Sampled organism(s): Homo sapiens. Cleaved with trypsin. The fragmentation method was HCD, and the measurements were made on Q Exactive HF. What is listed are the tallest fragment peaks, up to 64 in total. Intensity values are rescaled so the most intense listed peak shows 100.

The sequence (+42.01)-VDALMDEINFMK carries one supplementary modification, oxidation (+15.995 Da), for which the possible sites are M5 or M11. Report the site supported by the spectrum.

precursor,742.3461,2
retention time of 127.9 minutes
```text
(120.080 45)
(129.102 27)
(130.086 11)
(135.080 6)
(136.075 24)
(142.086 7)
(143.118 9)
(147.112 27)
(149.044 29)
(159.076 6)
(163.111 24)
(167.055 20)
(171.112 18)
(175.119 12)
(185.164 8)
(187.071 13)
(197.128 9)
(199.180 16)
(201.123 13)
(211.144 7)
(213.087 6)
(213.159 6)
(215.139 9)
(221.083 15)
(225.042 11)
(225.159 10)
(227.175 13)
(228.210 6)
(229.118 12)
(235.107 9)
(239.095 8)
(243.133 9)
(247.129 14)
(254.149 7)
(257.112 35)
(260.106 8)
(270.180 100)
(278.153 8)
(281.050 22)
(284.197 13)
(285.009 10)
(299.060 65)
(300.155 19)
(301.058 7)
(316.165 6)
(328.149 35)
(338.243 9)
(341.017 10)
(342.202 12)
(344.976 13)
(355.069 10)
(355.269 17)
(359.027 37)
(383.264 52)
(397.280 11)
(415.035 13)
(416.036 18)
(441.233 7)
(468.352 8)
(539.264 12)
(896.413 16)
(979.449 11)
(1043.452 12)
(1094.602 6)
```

A modification at M5 accounts for y2 at 278.153, y4 at 539.264 and y7 at 896.413, whereas one at M11 does not. The site turns out to be M5: (+42.01)-VDALM(+15.99)DEINFMK.

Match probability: 85%
Peak assignments:
mz,ion
120.080,F immonium
328.149,b3
257.112,b2
129.102,y1-H2O
147.112,y1
300.155,a3
896.413,y7
1043.452,y8
229.118,a2
539.264,y4
979.449,y8-CH4SO
130.086,y1-NH3
278.153,y2
142.086,b1
441.233,b4